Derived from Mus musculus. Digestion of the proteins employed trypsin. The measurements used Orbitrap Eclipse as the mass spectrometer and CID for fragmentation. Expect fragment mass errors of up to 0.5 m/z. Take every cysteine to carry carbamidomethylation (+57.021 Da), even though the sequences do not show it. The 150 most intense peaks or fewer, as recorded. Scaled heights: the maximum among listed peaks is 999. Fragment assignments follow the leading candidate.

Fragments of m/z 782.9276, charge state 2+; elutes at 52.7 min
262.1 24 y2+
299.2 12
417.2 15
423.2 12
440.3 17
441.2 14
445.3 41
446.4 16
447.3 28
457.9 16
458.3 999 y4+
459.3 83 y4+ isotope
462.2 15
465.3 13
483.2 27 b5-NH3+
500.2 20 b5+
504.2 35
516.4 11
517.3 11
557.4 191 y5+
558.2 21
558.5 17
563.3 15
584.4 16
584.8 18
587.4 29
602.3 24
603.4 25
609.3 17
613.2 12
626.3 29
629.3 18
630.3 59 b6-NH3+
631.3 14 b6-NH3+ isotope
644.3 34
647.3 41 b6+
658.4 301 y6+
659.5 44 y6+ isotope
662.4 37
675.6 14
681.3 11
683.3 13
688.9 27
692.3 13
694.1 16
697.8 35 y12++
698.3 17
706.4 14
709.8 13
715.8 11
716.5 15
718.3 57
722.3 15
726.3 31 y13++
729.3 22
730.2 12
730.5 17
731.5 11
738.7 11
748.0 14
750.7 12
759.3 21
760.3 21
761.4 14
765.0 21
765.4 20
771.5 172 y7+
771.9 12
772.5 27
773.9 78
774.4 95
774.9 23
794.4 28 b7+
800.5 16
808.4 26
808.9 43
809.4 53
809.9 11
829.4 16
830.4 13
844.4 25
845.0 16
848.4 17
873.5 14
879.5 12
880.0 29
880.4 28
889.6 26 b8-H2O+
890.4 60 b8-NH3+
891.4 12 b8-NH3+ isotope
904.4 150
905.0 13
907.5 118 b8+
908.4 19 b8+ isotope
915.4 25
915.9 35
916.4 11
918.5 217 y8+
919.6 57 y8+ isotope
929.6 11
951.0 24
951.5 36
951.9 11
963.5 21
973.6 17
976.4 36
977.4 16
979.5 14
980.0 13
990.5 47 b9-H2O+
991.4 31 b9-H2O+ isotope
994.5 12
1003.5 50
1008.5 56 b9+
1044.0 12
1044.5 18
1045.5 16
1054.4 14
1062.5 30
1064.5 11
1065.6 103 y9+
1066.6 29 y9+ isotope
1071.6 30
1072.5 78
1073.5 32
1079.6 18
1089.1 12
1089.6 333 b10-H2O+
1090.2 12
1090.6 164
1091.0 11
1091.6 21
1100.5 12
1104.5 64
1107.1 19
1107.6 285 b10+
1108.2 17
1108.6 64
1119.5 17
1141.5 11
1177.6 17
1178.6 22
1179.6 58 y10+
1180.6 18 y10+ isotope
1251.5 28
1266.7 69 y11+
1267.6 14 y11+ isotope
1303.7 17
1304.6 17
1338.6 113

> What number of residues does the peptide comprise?
The peptide is 14 residues long.

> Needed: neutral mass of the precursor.
1563.841 Da, found by subtracting 1.00728 from the m/z and multiplying the difference by 2.

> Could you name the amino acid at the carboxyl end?
Arginine, R.

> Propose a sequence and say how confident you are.
#1 IGQSNFFLTVPVSR (0.99)

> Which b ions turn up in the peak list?
b5, b6, b7, b8, b9 and b10.

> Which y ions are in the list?
y2, y4, y5, y6, y7, y8, y9, y10, y11, y12 and y13.